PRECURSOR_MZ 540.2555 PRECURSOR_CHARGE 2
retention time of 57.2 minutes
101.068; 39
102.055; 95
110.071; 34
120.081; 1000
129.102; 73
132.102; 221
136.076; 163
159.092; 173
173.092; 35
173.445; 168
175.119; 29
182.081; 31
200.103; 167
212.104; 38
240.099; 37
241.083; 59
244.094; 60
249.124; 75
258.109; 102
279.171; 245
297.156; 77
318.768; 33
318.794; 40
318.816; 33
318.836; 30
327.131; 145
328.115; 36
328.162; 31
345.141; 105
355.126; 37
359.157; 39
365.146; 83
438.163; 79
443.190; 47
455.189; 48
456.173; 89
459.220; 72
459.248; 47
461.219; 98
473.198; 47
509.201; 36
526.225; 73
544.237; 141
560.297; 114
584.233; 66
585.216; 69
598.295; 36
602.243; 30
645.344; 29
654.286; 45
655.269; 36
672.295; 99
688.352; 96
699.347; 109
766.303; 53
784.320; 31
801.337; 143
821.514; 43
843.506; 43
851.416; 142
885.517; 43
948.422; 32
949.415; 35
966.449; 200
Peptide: AQQDTQEFL, probability 99%
Mods: none; Chemical formula: C46H70N12O18; Monoisotopic mass: 1078.4931 Da; Mass error: +3.1 ppm; Matched intensity: 46%; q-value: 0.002; Observed mass: 1078.496 Da; Stretches of unproven order: A1-Q2
Fragment matches:
120.08,imm. F
279.17,y2
132.10,y1
200.10,b2
327.13,QDT-H2O internal
801.34,b7
544.24,b5
345.14,QDT internal
672.30,b6
102.06,imm. E
526.23,b5-H2O
443.19,b4
473.20,QQDT internal
654.29,b6-H2O
359.16,TQE internal
655.27,b6-NH3
328.16,b3

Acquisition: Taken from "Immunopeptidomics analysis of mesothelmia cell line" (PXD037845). Derived from Homo sapiens. The peptides under study were measured in the absence of a protease digestion step. Run on Orbitrap Fusion.